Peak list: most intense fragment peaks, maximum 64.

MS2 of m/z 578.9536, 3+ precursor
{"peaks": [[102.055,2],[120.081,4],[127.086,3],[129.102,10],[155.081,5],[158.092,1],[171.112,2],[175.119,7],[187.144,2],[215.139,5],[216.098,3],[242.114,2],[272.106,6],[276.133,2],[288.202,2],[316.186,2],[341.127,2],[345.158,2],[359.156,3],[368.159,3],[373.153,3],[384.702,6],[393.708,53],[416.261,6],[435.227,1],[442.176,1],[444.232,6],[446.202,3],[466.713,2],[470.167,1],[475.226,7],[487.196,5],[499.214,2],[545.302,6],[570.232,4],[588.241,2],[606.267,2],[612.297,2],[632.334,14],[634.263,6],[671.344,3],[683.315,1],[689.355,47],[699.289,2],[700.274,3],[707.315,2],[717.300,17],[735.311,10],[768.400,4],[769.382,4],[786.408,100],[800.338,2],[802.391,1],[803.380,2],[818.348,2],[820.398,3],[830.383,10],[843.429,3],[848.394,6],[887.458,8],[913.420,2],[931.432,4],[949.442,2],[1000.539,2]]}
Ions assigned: 175.12 -> y1, 288.20 -> y2, 416.26 -> y3, 545.30 -> y4, 632.33 -> y5, 689.36 -> y6, 786.41 -> y7, 393.71 -> y7^2+, 887.46 -> y8, 444.23 -> y8^2+, 1000.54 -> y9, 272.11 -> b2, 487.20 -> b4, 634.26 -> b5, 735.31 -> b6, 368.16 -> b6^2+, 848.39 -> b7, 949.44 -> b8, 475.23 -> b8^2+, 158.09 -> y1-17, 671.34 -> y6-18, 768.40 -> y7-18, 769.38 -> y7-17, 384.70 -> y7-18^2+, 435.23 -> y8-18^2+, 341.13 -> b3-18, 470.17 -> b4-17, 717.30 -> b6-18, 359.16 -> b6-18^2+, 830.38 -> b7-18, 931.43 -> b8-18, 466.71 -> b8-17^2+, 606.27 -> a5, 707.32 -> a6, 820.40 -> a7, 127.09 -> int. PG-28, 155.08 -> int. PG, 187.14 -> int. TI-28, 215.14 -> int. TI, 216.10 -> int. SQ, 242.11 -> int. PGS, 276.13 -> int. QF, 316.19 -> int. TIT, 499.21 -> int. PGSEQ, 612.30 -> int. PGSEQI, 102.06 -> Imm-E, 120.08 -> Imm-F
Sequence: C[+39.9949]KSQFTITPGSEQIR
Conf.: 0.75
Not ruled out: other (confidence 0.25)

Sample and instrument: Sample: Homo sapiens. Experimental condition: material: right atrium biopsy; clinical group: mitral valve regurgitation; fraction: 3. Digestion: trypsin. Fragmentation: HCD; instrument: Q Exactive.